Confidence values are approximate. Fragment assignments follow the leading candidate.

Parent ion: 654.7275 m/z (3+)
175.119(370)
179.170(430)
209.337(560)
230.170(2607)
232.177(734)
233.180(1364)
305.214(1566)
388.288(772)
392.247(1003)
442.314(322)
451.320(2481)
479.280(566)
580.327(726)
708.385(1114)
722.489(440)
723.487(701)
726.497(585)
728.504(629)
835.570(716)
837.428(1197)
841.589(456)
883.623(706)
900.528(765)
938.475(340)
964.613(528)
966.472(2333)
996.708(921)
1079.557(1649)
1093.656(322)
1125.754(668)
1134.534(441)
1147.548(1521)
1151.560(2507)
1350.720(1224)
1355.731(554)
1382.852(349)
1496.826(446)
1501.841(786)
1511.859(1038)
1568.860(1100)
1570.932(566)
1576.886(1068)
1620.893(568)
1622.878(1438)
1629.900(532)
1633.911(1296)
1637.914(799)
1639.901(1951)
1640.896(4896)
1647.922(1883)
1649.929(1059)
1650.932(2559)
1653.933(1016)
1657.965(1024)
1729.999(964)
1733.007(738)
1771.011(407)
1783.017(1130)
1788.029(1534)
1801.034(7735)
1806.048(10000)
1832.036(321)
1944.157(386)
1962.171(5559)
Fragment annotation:
y1	451.320
y2	883.623
y2^2	442.314
y3	996.708
y4	1125.754
y6	1382.852
y8	1570.932
b1	392.247
b2	479.280
b3	580.327
b4	708.385
b5	837.428
b6	966.472
b7	1079.557
b8	1511.859
a6	938.475
parent	1962.171
whole tag	305.214
Candidates: {"[TMTpro]-SSTQEEIK[TMTpro]K[TMTpro]": "99%"}
Theoretical neutral mass: 1961.1615 Da; Mass error: -0.4 ppm; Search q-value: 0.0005; From protein: Cofilin-2 (CFL2, Q9Y281); Position in protein: 23-31; Protein's organism: Homo sapiens

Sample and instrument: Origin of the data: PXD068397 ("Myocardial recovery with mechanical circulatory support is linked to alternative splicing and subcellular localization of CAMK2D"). Organism: Homo sapiens. Enzyme: trypsin. The peptides were measured on Q Exactive HF-X. Multiply charged fragments may be listed at their singly charged m/z, since the data were charge-deconvoluted.